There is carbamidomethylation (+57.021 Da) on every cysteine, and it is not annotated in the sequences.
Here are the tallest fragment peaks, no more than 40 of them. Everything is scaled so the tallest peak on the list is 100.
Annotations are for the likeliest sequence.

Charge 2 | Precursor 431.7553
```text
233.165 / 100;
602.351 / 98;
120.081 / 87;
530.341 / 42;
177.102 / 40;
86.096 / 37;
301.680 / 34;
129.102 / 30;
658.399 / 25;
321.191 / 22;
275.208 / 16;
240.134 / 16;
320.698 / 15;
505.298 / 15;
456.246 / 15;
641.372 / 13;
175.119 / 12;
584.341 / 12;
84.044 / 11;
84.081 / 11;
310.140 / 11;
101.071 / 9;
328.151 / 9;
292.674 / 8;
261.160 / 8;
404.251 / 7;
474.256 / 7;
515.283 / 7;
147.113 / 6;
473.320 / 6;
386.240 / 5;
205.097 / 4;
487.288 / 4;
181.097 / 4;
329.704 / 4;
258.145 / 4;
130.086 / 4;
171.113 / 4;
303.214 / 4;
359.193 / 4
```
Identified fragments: [(233.17, "a2"), (602.35, "y5"), (120.08, "immonium F"), (86.10, "immonium L/I"), (301.68, "y5^2"), (129.10, "y1-H2O"), (275.21, "y2"), (240.13, "internal EK-H2O"), (505.30, "y4"), (456.25, "internal PTEK"), (584.34, "y5-H2O"), (84.04, "immonium E-H2O"), (84.08, "immonium K-NH3"), (310.14, "internal PTE-H2O"), (328.15, "internal PTE"), (292.67, "y5-H2O^2"), (261.16, "b2"), (404.25, "y3"), (147.11, "y1"), (386.24, "y3-H2O"), (487.29, "y4-H2O"), (258.15, "internal EK"), (130.09, "y1-NH3"), (359.19, "internal TEK")]
Peptide call: FIPTEKK
Certainty: almost certain
Lower-ranked matches: none close
Molecular formula: C41H67N9O11
Theoretical neutral mass: 861.4960 Da
Precursor error: +0.0 ppm
Matched intensity: 72%
Bond coverage: 5 of 6
From protein: PsbP C-terminal domain-containing protein (KIW84_066365, A0A9D4WJD8)
Position in protein: 128-134
Species: Pisum sativum
Neutral mass: 861.496 Da

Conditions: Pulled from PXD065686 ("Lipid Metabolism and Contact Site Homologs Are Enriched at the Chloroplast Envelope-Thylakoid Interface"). Taxonomy: Lathyrus oleraceus. The sample was digested using trypsin. Spectrometer: Orbitrap Eclipse.